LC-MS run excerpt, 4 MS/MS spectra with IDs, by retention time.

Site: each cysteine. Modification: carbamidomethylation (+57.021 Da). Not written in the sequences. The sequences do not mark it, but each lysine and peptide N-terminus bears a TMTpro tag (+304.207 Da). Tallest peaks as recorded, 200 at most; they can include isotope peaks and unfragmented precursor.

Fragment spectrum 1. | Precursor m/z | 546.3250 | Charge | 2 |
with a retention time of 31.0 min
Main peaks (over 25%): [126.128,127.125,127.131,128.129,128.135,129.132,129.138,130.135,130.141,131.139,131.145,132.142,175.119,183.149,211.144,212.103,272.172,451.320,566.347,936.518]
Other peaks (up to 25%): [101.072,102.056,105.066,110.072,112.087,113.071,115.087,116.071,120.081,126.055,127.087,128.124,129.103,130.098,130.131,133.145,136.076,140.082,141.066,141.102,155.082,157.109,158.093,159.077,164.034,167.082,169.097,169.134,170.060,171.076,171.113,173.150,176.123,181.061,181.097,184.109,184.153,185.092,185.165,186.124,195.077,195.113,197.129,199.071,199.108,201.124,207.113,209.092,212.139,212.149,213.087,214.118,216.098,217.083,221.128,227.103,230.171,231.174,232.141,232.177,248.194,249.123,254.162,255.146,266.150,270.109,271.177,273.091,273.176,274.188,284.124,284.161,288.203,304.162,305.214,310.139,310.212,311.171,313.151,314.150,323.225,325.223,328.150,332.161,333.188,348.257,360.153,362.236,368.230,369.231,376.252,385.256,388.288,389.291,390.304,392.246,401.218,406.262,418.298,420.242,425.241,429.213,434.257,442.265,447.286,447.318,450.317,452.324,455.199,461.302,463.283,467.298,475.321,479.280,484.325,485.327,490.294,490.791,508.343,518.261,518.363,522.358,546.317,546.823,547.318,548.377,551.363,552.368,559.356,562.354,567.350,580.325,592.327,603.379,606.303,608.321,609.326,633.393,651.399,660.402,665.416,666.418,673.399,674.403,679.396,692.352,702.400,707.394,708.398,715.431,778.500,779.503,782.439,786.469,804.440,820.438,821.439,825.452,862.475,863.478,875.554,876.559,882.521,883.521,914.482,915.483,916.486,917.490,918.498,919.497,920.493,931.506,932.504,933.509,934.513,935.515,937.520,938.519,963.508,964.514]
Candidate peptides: {"SSEVPIR": 0.90}
Calculated mass: 1090.6307 Da | Precursor mass error: +4.3 ppm | Bond coverage: 6 of 6 | Neutral mass: 1090.635 Da
Matched peaks:
  102.056 imm(E)
  112.087 imm(R-NH3)
  126.128 tag reporter
  127.125 tag reporter
  127.131 tag reporter
  128.124 tag reporter
  128.129 tag reporter
  128.135 tag reporter
  129.132 tag reporter
  129.138 tag reporter
  130.131 tag reporter
  130.135 tag reporter
  130.141 tag reporter
  131.139 tag reporter
  131.145 tag reporter
  132.142 tag reporter
  133.145 tag reporter
  157.109 y1-H2O
  158.093 y1-NH3
  175.119 y1
  176.123 y1 iso1
  271.177 y2-NH3
  288.203 y2
  305.214 cleaved tag
  368.230 y3-NH3
  369.231 y3-NH3 iso1
  385.256 y3
  392.246 b1
  467.298 y4-NH3
  479.280 b2
  484.325 y4
  485.327 y4 iso1
  580.325 a3
  608.321 b3
  609.326 b3 iso1
  679.396 a4
  707.394 b4
  708.398 b4 iso1
  804.440 b5

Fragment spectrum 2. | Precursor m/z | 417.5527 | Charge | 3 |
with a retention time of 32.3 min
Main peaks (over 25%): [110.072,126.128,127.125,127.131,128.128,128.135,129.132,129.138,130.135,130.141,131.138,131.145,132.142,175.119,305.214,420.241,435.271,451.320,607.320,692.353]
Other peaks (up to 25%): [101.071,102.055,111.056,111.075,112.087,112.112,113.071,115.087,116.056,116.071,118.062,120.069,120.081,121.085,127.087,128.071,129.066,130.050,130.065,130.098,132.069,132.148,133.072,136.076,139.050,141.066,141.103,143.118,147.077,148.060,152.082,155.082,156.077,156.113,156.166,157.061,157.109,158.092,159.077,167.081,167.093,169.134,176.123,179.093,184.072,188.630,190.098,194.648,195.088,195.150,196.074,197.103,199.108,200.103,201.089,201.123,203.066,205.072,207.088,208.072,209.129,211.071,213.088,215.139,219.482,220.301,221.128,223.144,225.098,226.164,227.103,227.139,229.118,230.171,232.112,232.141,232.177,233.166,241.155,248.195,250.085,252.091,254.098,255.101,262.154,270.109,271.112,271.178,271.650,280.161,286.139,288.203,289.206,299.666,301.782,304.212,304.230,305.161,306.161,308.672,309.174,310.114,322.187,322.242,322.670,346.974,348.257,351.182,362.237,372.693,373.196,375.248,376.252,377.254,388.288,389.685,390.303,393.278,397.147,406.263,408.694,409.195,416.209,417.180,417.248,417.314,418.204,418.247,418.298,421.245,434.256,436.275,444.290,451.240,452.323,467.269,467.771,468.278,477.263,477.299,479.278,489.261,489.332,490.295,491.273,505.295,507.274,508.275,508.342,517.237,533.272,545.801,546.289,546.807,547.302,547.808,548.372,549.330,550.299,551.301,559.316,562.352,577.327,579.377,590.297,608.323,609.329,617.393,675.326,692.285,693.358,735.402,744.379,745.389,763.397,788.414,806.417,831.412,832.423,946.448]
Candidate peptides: {"DSHGDIFR": 0.99}
Calculated mass: 1249.6376 Da | Precursor mass error: -1.1 ppm | Bond coverage: 7 of 7 | Neutral mass: 1249.636 Da
Matched peaks:
  110.072 imm(H)
  111.075 imm(H) iso1
  112.087 imm(R-NH3)
  120.081 imm(F)
  121.085 imm(F) iso1
  126.128 tag reporter
  127.125 tag reporter
  127.131 tag reporter
  128.128 tag reporter
  128.135 tag reporter
  129.132 tag reporter
  129.138 tag reporter
  130.135 tag reporter
  130.141 tag reporter
  131.138 tag reporter
  131.145 tag reporter
  132.142 tag reporter
  132.148 tag reporter
  157.109 y1-H2O
  158.092 y1-NH3
  167.093 int HG-CO
  175.119 y1
  176.123 y1 iso1
  195.088 int HG
  197.103 int SH-CO
  201.123 int DI-CO
  207.088 int SH-H2O
  225.098 int SH
  229.118 int DI
  286.139 int GDI
  305.161 y2-NH3
  305.214 cleaved tag
  306.161 y2-NH3 iso1
  310.114 int HGD
  322.187 y2
  322.670 b3^2+
  351.182 b4^2+
  372.693 y6^2+
  373.196 y6^2+ iso1
  397.147 int SHGD
  408.694 b5^2+
  409.195 b5^2+ iso1
  420.241 b1
  421.245 b1 iso1
  435.271 y3
  436.275 y3 iso1
  479.278 a2
  489.261 b2-H2O
  507.274 b2
  508.275 b2 iso1
  533.272 y4-NH3
  550.299 y4
  551.301 y4 iso1
  590.297 y5-NH3
  607.320 y5
  608.323 y5 iso1
  609.329 y5 iso2
  744.379 y6
  831.412 y7
  832.423 y7 iso1

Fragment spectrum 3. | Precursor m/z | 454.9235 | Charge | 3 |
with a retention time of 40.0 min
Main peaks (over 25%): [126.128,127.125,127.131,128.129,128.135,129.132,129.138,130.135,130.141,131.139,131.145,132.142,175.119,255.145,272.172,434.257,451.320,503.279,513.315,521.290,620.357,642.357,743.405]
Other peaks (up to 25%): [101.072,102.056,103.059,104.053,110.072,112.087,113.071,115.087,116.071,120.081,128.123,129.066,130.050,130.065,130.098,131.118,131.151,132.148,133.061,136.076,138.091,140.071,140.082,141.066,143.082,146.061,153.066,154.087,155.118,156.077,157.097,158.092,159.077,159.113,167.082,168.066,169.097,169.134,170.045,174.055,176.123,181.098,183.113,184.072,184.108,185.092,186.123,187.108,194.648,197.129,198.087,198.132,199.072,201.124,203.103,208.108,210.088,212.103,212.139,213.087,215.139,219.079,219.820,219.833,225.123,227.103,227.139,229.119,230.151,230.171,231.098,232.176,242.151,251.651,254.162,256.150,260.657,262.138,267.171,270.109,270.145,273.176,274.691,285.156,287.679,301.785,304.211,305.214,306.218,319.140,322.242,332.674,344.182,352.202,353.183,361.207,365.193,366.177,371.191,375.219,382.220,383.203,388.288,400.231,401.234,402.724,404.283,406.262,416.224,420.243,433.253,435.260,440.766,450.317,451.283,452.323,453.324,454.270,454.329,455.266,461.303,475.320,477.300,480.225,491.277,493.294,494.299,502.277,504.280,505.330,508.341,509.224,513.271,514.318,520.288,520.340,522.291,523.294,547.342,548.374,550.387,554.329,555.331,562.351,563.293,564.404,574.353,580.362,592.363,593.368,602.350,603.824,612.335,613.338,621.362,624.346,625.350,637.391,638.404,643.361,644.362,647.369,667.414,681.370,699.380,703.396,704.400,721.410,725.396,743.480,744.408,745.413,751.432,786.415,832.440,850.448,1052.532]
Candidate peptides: {"ESVTELQPR": 0.99}
Calculated mass: 1361.7475 Da | Precursor mass error: +0.8 ppm | Bond coverage: 8 of 8 | Neutral mass: 1361.749 Da
Matched peaks:
  101.072 imm(Q)
  102.056 imm(E)
  103.059 imm(E) iso1
  112.087 imm(R-NH3)
  126.128 tag reporter
  127.125 tag reporter
  127.131 tag reporter
  128.123 tag reporter
  128.129 tag reporter
  128.135 tag reporter
  129.132 tag reporter
  129.138 tag reporter
  130.135 tag reporter
  130.141 tag reporter
  131.139 tag reporter
  131.145 tag reporter
  131.151 tag reporter
  132.142 tag reporter
  132.148 tag reporter
  158.092 y1-NH3
  159.113 int SV-CO
  169.097 int SV-H2O
  175.119 y1
  176.123 y1 iso1
  183.113 int VT-H2O
  187.108 int SV
  201.124 int VT
  203.103 int TE-CO
  213.087 int TE-H2O
  231.098 int TE
  242.151 int LQ
  254.162 y2-H2O
  255.145 y2-NH3
  256.150 y2-NH3 iso1
  272.172 y2
  273.176 y2 iso1
  305.214 cleaved tag
  306.218 cleaved tag iso1
  344.182 int TEL
  353.183 int ELQ-H2O
  371.191 int ELQ
  382.220 y3-H2O
  383.203 y3-NH3
  400.231 y3
  401.234 y3 iso1
  406.262 a1
  434.257 b1
  435.260 b1 iso1
  493.294 a2
  494.299 a2 iso1
  503.279 b2-H2O
  504.280 b2-H2O iso1
  513.315 y4
  514.318 y4 iso1
  521.290 b2
  522.291 b2 iso1
  523.294 b2 iso2
  592.363 a3
  593.368 a3 iso1
  602.350 b3-H2O
  620.357 b3
  621.362 b3 iso1
  624.346 y5-H2O
  625.350 y5-H2O iso1
  642.357 y5
  643.361 y5 iso1
  644.362 y5 iso2
  703.396 b4-H2O
  704.400 b4-H2O iso1
  721.410 b4
  725.396 y6-H2O
  743.405 y6
  744.408 y6 iso1
  745.413 y6 iso2
  832.440 b5-H2O
  850.448 b5

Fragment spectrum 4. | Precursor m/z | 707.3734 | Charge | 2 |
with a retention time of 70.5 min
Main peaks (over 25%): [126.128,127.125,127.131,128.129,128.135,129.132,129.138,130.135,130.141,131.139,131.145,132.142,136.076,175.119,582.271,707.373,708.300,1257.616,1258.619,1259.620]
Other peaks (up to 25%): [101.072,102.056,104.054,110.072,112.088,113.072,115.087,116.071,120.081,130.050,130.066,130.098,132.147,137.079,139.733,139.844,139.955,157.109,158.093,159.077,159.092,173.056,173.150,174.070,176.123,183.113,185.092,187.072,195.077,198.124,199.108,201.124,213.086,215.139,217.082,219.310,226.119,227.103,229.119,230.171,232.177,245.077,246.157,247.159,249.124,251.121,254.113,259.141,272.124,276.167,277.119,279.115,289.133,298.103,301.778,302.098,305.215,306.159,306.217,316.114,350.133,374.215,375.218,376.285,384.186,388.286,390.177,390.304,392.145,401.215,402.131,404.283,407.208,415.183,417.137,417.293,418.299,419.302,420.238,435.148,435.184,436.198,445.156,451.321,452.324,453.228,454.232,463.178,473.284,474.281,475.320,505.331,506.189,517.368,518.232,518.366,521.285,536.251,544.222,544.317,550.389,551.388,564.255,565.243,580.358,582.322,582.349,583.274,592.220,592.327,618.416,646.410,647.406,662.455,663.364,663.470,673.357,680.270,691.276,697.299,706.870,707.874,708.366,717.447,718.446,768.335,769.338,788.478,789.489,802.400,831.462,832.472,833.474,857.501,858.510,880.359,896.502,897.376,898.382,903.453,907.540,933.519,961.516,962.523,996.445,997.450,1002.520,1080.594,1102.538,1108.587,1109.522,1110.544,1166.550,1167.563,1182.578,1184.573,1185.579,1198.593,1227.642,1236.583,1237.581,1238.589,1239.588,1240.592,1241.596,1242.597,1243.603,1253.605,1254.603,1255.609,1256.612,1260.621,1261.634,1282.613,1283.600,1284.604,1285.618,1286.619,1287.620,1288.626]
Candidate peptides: {"IVEADEFMR": 0.99}
Calculated mass: 1412.7294 Da | Precursor mass error: +2.0 ppm | Bond coverage: 8 of 8 | Neutral mass: 1412.732 Da
Matched peaks:
  102.056 imm(E)
  104.054 imm(M)
  112.088 imm(R-NH3)
  120.081 imm(F)
  126.128 tag reporter
  127.125 tag reporter
  127.131 tag reporter
  128.129 tag reporter
  128.135 tag reporter
  129.132 tag reporter
  129.138 tag reporter
  130.135 tag reporter
  130.141 tag reporter
  131.139 tag reporter
  131.145 tag reporter
  132.142 tag reporter
  132.147 tag reporter
  157.109 y1-H2O
  158.093 y1-NH3
  175.119 y1
  176.123 y1 iso1
  289.133 y2-NH3
  298.103 int EAD-H2O
  305.215 cleaved tag
  306.159 y2
  306.217 cleaved tag iso1
  316.114 int EAD
  390.304 a1
  392.145 int DEF
  415.183 int VEAD
  418.299 b1
  419.302 b1 iso1
  436.198 y3-NH3
  445.156 int EADE
  453.228 y3
  454.232 y3 iso1
  517.368 b2
  564.255 y4-H2O
  565.243 y4-NH3
  582.271 y4
  583.274 y4 iso1
  618.416 a3
  646.410 b3
  680.270 y5-NH3
  697.299 y5
  707.373 precursor^2+
  707.874 precursor^2+ iso1
  717.447 b4
  718.446 b4 iso1
  768.335 y6
  769.338 y6 iso1
  832.472 b5
  833.474 b5 iso1
  880.359 y7-NH3
  897.376 y7
  898.382 y7 iso1
  933.519 a6
  961.516 b6
  962.523 b6 iso1
  996.445 y8
  997.450 y8 iso1
  1080.594 a7
  1108.587 b7

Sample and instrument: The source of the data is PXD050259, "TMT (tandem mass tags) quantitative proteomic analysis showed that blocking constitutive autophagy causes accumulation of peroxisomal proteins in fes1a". The sample was obtained from Arabidopsis thaliana. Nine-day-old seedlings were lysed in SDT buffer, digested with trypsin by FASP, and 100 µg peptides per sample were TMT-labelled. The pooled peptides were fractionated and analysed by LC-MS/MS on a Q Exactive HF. The sample: material: seedlings; medium: MS solid medium. Digestion was done with trypsin. Data were collected with HCD fragmentation on Q Exactive HF.